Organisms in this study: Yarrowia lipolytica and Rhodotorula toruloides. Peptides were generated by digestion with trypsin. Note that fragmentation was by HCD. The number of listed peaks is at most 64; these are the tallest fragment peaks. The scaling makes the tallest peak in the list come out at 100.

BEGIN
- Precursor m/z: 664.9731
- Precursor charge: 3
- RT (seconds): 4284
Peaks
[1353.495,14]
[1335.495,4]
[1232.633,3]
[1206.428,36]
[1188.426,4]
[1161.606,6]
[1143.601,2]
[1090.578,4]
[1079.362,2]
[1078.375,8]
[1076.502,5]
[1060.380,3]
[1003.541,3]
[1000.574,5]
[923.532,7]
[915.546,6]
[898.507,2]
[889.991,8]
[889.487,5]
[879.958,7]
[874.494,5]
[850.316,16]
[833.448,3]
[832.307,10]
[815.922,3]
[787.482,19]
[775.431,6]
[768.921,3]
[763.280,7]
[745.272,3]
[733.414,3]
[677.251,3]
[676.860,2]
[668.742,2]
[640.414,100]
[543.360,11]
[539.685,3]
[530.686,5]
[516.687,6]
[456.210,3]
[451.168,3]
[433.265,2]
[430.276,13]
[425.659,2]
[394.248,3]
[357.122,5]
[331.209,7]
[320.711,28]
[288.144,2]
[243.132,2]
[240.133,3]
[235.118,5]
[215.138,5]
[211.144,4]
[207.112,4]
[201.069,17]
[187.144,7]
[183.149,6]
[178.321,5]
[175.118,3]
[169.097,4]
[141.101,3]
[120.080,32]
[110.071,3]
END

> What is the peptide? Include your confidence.
HPANC(nem)DSC(nem)QFPIVGVR
Assignment confidence: 0.99

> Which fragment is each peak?
mz,ion
110.07,imm H
120.08,imm F
141.10,internal PA-CO
169.10,internal PA
175.12,y1
183.15,internal PI-CO
211.14,internal PI
235.12,b2
288.14,b3-H2O
320.71,y6^2
331.21,y3
357.12,internal C(nem)Q
394.25,y7^2
425.66,b7^2
430.28,y4
530.69,b8-H2O^2
539.69,b8^2
543.36,y5
640.41,y6
668.74,b10-NH3^2
677.25,b10^2
745.27,b6-H2O
763.28,b6
787.48,y7
832.31,b7-H2O
850.32,b7
898.51,y8-NH3
915.55,y8
1078.38,b8
1143.60,y9
1188.43,b9-H2O
1206.43,b9
1335.50,b10-H2O
1353.50,b10

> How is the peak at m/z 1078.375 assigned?
The ion at m/z 1078.375 is b8, corresponding to the first 8 residues (HPANCDSC), charge 1+.

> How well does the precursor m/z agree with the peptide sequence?
The error is -0.4 ppm, given a calculated m/z of 664.9733.

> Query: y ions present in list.
y1, y3, y4, y5, y6, y7, y8 and y9.

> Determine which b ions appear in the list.
b2, b6, b7, b8, b9 and b10.